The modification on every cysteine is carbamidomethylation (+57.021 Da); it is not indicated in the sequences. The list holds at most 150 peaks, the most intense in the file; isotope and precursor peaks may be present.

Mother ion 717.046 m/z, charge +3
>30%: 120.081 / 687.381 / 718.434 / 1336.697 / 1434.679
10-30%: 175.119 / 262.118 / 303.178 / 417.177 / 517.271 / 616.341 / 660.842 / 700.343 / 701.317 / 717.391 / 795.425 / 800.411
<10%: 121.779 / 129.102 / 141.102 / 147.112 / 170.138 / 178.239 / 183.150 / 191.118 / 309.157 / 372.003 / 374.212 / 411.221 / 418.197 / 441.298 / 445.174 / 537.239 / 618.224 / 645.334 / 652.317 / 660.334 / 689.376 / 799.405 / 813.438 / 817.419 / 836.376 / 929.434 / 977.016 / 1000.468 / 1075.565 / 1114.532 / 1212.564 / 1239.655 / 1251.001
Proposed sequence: APIETSLTPPNNNLAVNLDR
Probability: 90%
Lower-ranked matches: none
Mods: none
Chemical formula: C92H153N27O32
Theoretical neutral mass: 2148.1175 Da
Share of listed intensity explained: 33%
Observed mass: 2148.116 Da
Annotation: y1 at 175.119, y4 at 517.271, y5 at 616.341, y6 at 687.381, y11 at 1239.655, y12 at 1336.697, b4 at 411.221, b8 at 813.438, y12-NH3++ at 660.334, b8-H2O at 795.425, a2 at 141.102, internal PPN at 309.157, internal PPNNN at 537.239

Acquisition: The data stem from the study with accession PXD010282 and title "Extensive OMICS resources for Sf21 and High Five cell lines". The study's record names Spodoptera frugiperda and Trichoplusia ni. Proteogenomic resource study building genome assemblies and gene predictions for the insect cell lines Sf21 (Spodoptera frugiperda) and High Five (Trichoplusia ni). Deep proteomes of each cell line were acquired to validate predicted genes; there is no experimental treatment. Experimental condition: strain: High Five; material: cells; extract: tryptic peptides, high pH reversed-phase prefractionated; method: MaxQuant Andromeda peak list, HCD FTMS. The proteins were cleaved with trypsin. The peak lists were processed by MaxQuant, which moves fragments of known charge to their 1+ m/z.